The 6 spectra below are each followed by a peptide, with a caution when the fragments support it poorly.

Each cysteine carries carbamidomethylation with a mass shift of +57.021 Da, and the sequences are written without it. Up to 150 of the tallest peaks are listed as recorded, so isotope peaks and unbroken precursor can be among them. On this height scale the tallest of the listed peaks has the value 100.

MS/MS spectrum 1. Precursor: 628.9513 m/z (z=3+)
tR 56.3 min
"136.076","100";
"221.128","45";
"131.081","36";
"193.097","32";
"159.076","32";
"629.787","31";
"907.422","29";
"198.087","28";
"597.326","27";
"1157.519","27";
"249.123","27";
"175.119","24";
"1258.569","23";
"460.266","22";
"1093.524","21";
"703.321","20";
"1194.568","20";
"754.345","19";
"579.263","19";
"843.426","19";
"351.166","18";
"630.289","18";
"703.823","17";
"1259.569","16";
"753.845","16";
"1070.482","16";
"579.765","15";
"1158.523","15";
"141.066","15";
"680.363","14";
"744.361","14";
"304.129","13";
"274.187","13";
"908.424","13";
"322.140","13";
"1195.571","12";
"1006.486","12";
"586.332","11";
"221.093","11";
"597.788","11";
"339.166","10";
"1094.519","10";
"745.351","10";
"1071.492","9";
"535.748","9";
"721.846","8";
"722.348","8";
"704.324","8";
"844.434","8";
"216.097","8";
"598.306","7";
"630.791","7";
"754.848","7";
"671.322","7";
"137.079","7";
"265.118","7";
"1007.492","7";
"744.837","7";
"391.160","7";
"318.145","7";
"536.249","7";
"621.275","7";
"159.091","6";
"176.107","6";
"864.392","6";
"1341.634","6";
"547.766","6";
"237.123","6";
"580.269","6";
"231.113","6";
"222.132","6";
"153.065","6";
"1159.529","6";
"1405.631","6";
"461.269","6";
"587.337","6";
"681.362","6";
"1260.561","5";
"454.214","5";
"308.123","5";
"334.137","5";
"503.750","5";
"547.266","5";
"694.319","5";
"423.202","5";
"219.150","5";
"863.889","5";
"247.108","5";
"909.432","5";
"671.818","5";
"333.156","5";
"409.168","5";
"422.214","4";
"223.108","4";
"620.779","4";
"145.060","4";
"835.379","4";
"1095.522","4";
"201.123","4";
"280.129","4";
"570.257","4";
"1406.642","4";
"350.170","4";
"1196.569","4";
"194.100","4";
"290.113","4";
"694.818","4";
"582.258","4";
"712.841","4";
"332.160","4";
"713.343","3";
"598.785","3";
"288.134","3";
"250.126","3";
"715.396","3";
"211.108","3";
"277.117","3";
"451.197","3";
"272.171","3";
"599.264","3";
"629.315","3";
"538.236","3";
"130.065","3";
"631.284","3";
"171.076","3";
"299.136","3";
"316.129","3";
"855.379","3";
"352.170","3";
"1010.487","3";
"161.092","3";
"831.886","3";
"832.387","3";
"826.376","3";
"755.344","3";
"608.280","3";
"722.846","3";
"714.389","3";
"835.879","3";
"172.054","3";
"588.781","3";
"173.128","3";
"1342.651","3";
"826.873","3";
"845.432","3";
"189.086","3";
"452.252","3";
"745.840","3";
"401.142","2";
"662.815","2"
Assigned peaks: 175.119 = y1 +R; 274.187 = y2 +V; 460.266 = y3 +W; 597.326 = y4 +H; 744.361 = y5 +M(ox); 907.422 = y6 +Y; 454.214 = y6++; 1070.482 = y7 +Y; 535.748 = y7++; 1157.519 = y8 +S; 579.263 = y8++; 1258.569 = y9 +T; 1405.631 = y10 +F; 703.321 = y10++; 753.845 = y11++ +T; 835.379 = y12++ +Y; 863.889 = y13++ +G; 159.076 = b2 +AS; 216.097 = b3 +G; 680.363 = y5-CH4SO; 843.426 = y6-CH4SO; 422.214 = y6-CH4SO++; 1006.486 = y7-CH4SO; 503.750 = y7-CH4SO++; 1093.524 = y8-CH4SO; 547.266 = y8-CH4SO++; 570.257 = y8-H2O++; 1194.568 = y9-CH4SO; 620.779 = y9-H2O++; 621.275 = y9-NH3++; 1341.634 = y10-CH4SO; 671.322 = y10-CH4SO++; 694.319 = y10-H2O++; 721.846 = y11-CH4SO++; 744.837 = y11-H2O++; 826.376 = y12-H2O++; 831.886 = y13-CH4SO++; 855.379 = y13-NH3++; 141.066 = b2-H2O; 198.087 = b3-H2O; 131.081 = a2; 145.060 = internal SG; 161.092 = internal TS-CO; 171.076 = internal TS-H2O; 189.086 = internal TS; 193.097 = internal GY-CO; 221.093 = internal GY; 221.128 = internal TF-CO; 231.113 = internal TF-H2O; 237.123 = internal YT-CO; 247.108 = internal YT-H2O; 249.123 = internal TF; 265.118 = internal YT; 290.113 = internal SGY-H2O; 304.129 = internal GYT-H2O; 308.123 = internal SGY; 322.140 = internal GYT; 332.160 = internal TFT-H2O; 350.170 = internal TFT; 409.168 = internal SGYT; 136.076 = immonium Y; 159.091 = immonium W; 137.079 = immonium Y M+1; 194.100 = internal GY-CO M+1; 222.132 = internal TF-CO M+1; 250.126 = internal TF M+1; 461.269 = y3 M+1; 536.249 = y7++ M+1; 547.766 = y8-CH4SO++ M+1; 579.765 = y8++ M+1; 580.269 = y8++ M+2; 671.818 = y10-CH4SO++ M+1; 681.362 = y5-CH4SO M+1; 694.818 = y10-H2O++ M+1; 703.823 = y10++ M+1; 704.324 = y10++ M+2; 722.348 = y11-CH4SO++ M+1; 722.846 = y11-CH4SO++ M+2; 754.345 = y11++ M+1; 754.848 = y11++ M+2; 755.344 = y11++ M+3; 826.873 = y12-H2O++ M+1; 832.387 = y13-CH4SO++ M+1; 835.879 = y12++ M+1; 844.434 = y6-CH4SO M+1; 845.432 = y6-CH4SO M+2; 864.392 = y13++ M+1; 908.424 = y6 M+1; 909.432 = y6 M+2; 1007.492 = y7-CH4SO M+1; 1071.492 = y7 M+1; 1094.519 = y8-CH4SO M+1; 1095.522 = y8-CH4SO M+2; 1158.523 = y8 M+1; 1159.529 = y8 M+2; 1195.571 = y9-CH4SO M+1; 1196.569 = y9-CH4SO M+2; 1259.569 = y9 M+1; 1406.642 = y10 M+1
Proposed sequence: ASGYTFTSYYM(ox)HWVR (prob. 0.99)
Modifications: oxidation on M11; Calculated mass: 1883.8301 Da; Explained intensity: 80%; Protein's organism: Homo sapiens; Order taken from the database: A1-S2

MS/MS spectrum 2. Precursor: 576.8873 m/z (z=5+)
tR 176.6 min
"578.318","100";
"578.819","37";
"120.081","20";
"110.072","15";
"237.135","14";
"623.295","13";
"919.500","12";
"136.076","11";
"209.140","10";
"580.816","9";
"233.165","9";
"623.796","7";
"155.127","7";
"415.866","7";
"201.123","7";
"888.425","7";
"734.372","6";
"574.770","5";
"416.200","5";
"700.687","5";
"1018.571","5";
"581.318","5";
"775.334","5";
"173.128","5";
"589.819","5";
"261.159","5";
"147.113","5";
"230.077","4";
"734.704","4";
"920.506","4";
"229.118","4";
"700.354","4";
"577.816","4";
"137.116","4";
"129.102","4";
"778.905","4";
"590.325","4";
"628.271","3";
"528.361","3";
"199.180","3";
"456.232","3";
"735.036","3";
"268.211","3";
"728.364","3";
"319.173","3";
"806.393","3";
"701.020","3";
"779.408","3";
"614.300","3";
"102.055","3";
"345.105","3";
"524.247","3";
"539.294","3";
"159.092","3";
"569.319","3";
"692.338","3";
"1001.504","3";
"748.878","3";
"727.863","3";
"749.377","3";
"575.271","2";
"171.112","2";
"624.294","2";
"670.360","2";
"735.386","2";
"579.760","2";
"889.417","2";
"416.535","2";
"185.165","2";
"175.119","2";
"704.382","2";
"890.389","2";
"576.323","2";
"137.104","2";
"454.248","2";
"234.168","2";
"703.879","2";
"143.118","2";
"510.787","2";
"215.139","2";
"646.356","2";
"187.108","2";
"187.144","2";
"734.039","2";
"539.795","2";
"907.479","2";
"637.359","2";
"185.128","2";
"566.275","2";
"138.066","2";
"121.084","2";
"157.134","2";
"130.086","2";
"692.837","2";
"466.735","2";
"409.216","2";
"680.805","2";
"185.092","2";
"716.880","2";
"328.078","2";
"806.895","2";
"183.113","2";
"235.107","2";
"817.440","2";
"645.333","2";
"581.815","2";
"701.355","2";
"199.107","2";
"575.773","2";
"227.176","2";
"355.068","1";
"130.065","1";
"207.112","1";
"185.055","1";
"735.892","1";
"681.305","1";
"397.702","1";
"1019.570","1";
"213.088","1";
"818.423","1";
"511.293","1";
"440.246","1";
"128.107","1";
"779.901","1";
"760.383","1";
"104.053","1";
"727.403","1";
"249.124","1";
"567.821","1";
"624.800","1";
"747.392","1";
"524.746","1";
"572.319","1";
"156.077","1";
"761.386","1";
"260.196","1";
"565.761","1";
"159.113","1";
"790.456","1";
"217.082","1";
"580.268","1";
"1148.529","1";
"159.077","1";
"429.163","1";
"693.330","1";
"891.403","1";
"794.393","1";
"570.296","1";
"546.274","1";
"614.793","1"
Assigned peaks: 175.119 = y1 +R; 319.173 = y3 +SG; 456.232 = y4 +H; 569.319 = y5 +L; 670.360 = y6 +T; 817.440 = y7 +F; 409.216 = y7++; 466.735 = y8++ +D; 524.247 = y9++ +D; 1148.529 = y10 +T; 574.770 = y10++; 623.295 = y11++ +P; 415.866 = y11+++; 680.805 = y12++ +D; 261.159 = b2 +FL; 794.393 = b7; 397.702 = b7++; 907.479 = b8 +L; 454.248 = b8++; 510.787 = b9++ +L; 539.294 = b10++ +G; 589.819 = b11++ +T; 646.356 = b12++ +L; 703.879 = b13++ +N(deam); 818.423 = b15++ +ND; 565.761 = y10-H2O++; 614.300 = y11-H2O++; 614.793 = y11-NH3++; 580.816 = b11-H2O++; 637.359 = b12-H2O++; 233.165 = a2; 345.105 = internal N(deam)ND; 429.163 = internal DPTD; 110.072 = immonium H; 120.081 = immonium F; 121.084 = immonium F M+1; 234.168 = a2 M+1; 416.200 = y11+++ M+1; 416.535 = y11+++ M+2; 511.293 = b9++ M+1; 524.746 = y9++ M+1; 539.795 = b10++ M+1; 575.271 = y10++ M+1; 575.773 = y10++ M+2; 581.318 = b11-H2O++ M+1; 581.815 = b11-H2O++ M+2; 590.325 = b11++ M+1; 623.796 = y11++ M+1; 624.294 = y11++ M+2; 624.800 = y11++ M+3; 681.305 = y12++ M+1; 704.382 = b13++ M+1
Proposed sequence: FLTHTHGLLGTLN(deam)NDPTDDFTLHSGR (prob. 0.50) / FLTHTHGLLGTLNNDPTDDFTLHSGR as its M+1 isotope (prob. 0.30) / FLTHTHGLLGTLNN(deam)DPTDDFTLHSGR (prob. 0.20)
Protein's organism: Homo sapiens

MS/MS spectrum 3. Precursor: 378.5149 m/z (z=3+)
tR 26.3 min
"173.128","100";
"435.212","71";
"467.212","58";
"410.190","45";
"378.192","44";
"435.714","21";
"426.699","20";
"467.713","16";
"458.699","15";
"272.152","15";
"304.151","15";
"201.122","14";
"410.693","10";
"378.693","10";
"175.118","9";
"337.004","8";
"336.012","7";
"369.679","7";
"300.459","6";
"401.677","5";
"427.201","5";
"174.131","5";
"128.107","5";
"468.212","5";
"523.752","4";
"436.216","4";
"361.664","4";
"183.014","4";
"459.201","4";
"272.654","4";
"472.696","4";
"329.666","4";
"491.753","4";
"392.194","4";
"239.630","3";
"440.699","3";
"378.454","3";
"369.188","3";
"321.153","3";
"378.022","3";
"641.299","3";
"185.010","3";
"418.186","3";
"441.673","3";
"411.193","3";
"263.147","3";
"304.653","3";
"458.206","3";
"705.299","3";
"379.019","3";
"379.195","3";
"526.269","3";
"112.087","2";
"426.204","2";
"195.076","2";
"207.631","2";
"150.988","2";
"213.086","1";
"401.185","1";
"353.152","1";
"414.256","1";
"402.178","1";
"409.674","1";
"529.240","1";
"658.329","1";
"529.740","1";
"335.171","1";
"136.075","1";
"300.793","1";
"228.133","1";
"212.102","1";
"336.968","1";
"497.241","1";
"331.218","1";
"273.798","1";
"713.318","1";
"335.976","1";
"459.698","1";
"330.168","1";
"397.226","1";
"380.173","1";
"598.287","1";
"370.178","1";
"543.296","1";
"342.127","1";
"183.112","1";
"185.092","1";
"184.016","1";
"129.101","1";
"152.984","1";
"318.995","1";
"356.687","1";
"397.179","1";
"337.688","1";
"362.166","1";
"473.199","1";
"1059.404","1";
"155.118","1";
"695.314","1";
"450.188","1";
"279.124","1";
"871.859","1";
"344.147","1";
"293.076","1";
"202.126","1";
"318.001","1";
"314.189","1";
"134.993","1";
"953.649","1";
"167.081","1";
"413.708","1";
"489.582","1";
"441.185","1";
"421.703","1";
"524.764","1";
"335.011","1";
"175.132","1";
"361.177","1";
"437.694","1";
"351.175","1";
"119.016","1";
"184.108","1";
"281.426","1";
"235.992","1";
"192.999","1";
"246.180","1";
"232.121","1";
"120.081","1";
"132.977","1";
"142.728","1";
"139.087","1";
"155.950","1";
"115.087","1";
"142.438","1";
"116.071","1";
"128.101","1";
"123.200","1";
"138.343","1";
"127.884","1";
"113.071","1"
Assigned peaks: 175.118 = y1 +R; 331.218 = y2 +R; 239.630 = y3++ +M(ox); 304.151 = y4++ +E; 361.664 = y5++ +D; 410.190 = y6++ +P; 273.798 = y6+++; 467.212 = y7++ +N; 523.752 = y8++ +L; 201.122 = b2 +SL; 314.189 = y2-NH3; 414.256 = y3-CH4SO; 207.631 = y3-CH4SO++; 543.296 = y4-CH4SO; 272.152 = y4-CH4SO++; 705.299 = y5-NH3; 329.666 = y5-CH4SO++; 353.152 = y5-NH3++; 378.192 = y6-CH4SO++; 401.185 = y6-H2O++; 401.677 = y6-NH3++; 435.212 = y7-CH4SO++; 458.206 = y7-H2O++; 458.699 = y7-NH3++; 491.753 = y8-CH4SO++; 183.112 = b2-H2O; 173.128 = a2; 184.108 = internal NP-CO; 185.092 = internal PD-CO; 212.102 = internal NP; 213.086 = internal PD; 228.133 = internal LN; 342.127 = internal PDE; 112.087 = immonium R-NH3; 174.131 = a2 M+1; 175.132 = a2 M+2; 202.126 = b2 M+1; 272.654 = y4-CH4SO++ M+1; 304.653 = y4++ M+1; 330.168 = y5-CH4SO++ M+1; 362.166 = y5++ M+1; 378.693 = y6-CH4SO++ M+1; 379.195 = y6-CH4SO++ M+2; 402.178 = y6-NH3++ M+1; 410.693 = y6++ M+1; 411.193 = y6++ M+2; 435.714 = y7-CH4SO++ M+1; 436.216 = y7-CH4SO++ M+2; 459.201 = y7-NH3++ M+1; 459.698 = y7-NH3++ M+2; 467.713 = y7++ M+1; 468.212 = y7++ M+2
Proposed sequence: SLNPDEM(ox)RR (prob. 0.99)
Modifications: oxidation on M7; Calculated mass: 1132.5295 Da; Explained intensity: 77%; Protein's organism: Homo sapiens; Order taken from the database: none

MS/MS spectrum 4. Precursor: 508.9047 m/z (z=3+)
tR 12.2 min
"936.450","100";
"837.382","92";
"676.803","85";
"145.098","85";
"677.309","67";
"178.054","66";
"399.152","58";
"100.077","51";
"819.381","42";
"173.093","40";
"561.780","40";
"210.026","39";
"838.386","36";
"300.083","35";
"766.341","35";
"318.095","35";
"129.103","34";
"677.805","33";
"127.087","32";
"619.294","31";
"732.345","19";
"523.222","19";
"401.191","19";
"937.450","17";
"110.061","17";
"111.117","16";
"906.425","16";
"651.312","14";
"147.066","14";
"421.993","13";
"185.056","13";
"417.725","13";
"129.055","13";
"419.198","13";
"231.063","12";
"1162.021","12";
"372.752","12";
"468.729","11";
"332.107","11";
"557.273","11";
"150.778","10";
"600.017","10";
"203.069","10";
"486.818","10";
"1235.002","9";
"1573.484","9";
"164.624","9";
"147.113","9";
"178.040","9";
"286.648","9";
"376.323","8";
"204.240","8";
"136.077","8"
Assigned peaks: 147.113 = y1 +K; 523.222 = y4 +SCE; 651.312 = y5 +K; 766.341 = y6 +D; 837.382 = y7 +A; 419.198 = y7++; 936.450 = y8 +V; 468.729 = y8++; 561.780 = y10++ +SV; 619.294 = y11++ +D; 676.803 = y12++ +N(deam); 173.093 = b2 +AT; 129.103 = y1-H2O; 145.098 = a2; 185.056 = internal DS-H2O; 203.069 = internal DS; 231.063 = internal N(deam)D; 300.083 = internal N(deam)DS-H2O; 318.095 = internal N(deam)DS; 677.309 = y12++ M+1; 677.805 = y12++ M+2; 838.386 = y7 M+1; 937.450 = y8 M+1
Proposed sequence: ATN(deam)DSVVADKSCEK (prob. 0.99)
Modifications: deamidation on N3; Calculated mass: 1523.6774 Da; Explained intensity: 60%; Protein's organism: Homo sapiens; Order taken from the database: A1-T2, S5-V6, S11-E13

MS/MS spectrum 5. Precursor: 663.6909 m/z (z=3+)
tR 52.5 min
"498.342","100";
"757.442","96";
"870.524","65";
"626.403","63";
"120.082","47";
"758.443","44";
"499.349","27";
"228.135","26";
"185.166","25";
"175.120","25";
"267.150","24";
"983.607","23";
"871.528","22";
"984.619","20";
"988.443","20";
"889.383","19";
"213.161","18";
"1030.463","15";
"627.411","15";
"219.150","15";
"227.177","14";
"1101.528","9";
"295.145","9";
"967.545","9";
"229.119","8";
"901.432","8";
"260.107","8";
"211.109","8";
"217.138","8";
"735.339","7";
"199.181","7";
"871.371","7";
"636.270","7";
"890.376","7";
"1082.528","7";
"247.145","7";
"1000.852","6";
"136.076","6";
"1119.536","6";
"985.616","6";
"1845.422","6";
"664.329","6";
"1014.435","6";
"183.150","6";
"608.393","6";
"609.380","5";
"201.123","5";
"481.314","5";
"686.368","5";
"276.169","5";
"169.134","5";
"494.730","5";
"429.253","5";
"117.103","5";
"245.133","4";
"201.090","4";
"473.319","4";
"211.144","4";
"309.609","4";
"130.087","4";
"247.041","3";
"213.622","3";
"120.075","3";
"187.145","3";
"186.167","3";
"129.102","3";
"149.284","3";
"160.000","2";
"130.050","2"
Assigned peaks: 175.120 = y1 +R; 498.342 = y4 +PIL; 626.403 = y5 +Q; 757.442 = y6 +M; 870.524 = y7 +I; 983.607 = y8 +L; 228.135 = b2 +VQ; 1119.536 = b11; 481.314 = y4-NH3; 609.380 = y5-NH3; 211.109 = b2-NH3; 889.383 = b9-H2O; 988.443 = b10-H2O; 1101.528 = b11-H2O; 183.150 = internal PI-CO; 185.166 = internal VL-CO; 199.181 = internal LI-CO; 211.144 = internal PI; 213.161 = internal VL; 217.138 = internal IM-CO; 227.177 = internal LI; 245.133 = internal IM; 260.107 = internal MQ; 186.167 = internal VL-CO M+1; 499.349 = y4 M+1; 627.411 = y5 M+1; 758.443 = y6 M+1; 871.528 = y7 M+1; 984.619 = y8 M+1; 985.616 = y8 M+2
Proposed sequence: VQSSEMGTSVLIMQPILR (prob. 0.90)
Modifications: none; Calculated mass: 1988.0435 Da; Explained intensity: 71%; Protein's organism: Homo sapiens; Order taken from the database: V1-Q2, S3-V10, P15-L17

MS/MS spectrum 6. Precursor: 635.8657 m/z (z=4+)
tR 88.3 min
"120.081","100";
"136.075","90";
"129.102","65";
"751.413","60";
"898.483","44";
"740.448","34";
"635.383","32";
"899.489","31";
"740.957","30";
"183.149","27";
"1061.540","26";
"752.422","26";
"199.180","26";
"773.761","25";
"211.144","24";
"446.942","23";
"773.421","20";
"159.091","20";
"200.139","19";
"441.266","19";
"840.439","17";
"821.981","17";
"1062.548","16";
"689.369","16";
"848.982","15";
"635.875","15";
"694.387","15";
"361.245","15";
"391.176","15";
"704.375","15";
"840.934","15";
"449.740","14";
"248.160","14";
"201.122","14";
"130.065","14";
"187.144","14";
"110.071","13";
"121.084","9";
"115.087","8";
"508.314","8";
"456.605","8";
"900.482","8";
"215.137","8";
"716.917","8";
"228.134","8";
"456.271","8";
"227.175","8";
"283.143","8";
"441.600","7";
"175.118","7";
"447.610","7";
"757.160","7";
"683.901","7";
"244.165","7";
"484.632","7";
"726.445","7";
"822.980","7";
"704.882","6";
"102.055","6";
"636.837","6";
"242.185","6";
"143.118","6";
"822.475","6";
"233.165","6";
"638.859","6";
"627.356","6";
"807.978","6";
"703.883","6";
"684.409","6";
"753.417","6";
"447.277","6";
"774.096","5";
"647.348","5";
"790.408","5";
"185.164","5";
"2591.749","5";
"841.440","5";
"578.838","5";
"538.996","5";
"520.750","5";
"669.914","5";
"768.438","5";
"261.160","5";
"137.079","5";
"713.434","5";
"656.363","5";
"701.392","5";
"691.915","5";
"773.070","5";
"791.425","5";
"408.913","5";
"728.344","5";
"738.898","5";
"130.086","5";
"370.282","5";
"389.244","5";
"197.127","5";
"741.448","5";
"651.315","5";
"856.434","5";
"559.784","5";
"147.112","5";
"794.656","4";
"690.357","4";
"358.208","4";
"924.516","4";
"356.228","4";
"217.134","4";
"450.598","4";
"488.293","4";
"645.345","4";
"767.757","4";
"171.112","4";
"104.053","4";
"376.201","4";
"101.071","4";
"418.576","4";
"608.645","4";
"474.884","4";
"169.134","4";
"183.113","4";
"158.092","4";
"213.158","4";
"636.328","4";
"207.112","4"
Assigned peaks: 147.112 = y1 +K; 248.160 = y2 +T; 361.245 = y3 +L; 508.314 = y4 +F; 694.387 = y5 +W; 751.413 = y6 +G; 898.483 = y7 +F; 449.740 = y7++; 1061.540 = y8 +Y; 242.185 = b2 +KL; 370.282 = b3 +K; 578.838 = b10++; 683.901 = b12++ +LP; 456.271 = b12+++; 740.448 = b13++ +L; 821.981 = b14++ +Y; 129.102 = y1-H2O; 130.086 = y1-NH3; 143.118 = internal GL-CO; 171.112 = internal GL; 183.149 = internal LP-CO; 187.144 = internal LT-CO; 197.127 = internal LT-H2O; 211.144 = internal LP; 215.137 = internal LT; 233.165 = internal FL-CO; 261.160 = internal FL; 391.176 = internal FGW; 102.055 = immonium E; 120.081 = immonium F; 136.075 = immonium Y; 159.091 = immonium W; 121.084 = immonium F M+1; 137.079 = immonium Y M+1; 456.605 = b12+++ M+1; 684.409 = b12++ M+1; 740.957 = b13++ M+1; 752.422 = y6 M+1; 899.489 = y7 M+1; 1062.548 = y8 M+1
Proposed sequence: KLKPGLEKDFLPLYFGWFLTK (prob. 0.99)
Modifications: none; Calculated mass: 2539.4243 Da; Explained intensity: 55%; Protein's organism: Homo sapiens; Order taken from the database: K1-L2, P4-F10, L11-P12

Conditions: Origin (species): Homo sapiens. The proteins had been digested by trypsin. Dissociation method: HCD.